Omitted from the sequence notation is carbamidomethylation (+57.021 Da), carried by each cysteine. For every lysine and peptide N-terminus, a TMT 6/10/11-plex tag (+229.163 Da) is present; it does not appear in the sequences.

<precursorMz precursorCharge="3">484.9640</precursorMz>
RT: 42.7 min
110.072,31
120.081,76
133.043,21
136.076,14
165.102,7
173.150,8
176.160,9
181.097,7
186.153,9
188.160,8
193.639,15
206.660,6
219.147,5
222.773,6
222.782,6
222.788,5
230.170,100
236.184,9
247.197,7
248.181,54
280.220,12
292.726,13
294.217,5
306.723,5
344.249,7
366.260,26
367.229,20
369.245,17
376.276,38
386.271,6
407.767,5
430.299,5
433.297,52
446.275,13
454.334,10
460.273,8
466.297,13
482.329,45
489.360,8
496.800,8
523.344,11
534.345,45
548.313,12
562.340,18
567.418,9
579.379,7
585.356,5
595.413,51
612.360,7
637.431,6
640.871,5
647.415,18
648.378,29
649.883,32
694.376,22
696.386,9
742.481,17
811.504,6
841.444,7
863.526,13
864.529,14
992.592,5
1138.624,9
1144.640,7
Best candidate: RLLFCTGK - 50%; else RLIFCTGK - 50%
Mass alone cannot separate the I and L versions.
Observed mass: 1451.870 Da
Peak assignments under the best match: 230.17 is whole tag, 120.08 is immonium F, 433.30 is y2, 595.41 is b3-NH3, 482.33 is b2-NH3, 534.35 is y3, 376.28 is y1, 694.38 is y4, 133.04 is immonium C(cam), 742.48 is b4-NH3, 193.64 is b1 2+, 460.27 is b5 2+, 841.44 is y5, 386.27 is b1, 306.72 is b3 2+

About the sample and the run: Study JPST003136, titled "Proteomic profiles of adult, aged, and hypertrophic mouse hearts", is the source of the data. Sample: Mus musculus. Sample details: strain: C57BL/6J; material: heart left ventricle. Proteins were proteolysed with trypsin. For these measurements the instrument was Q Exactive and fragmentation was done by HCD.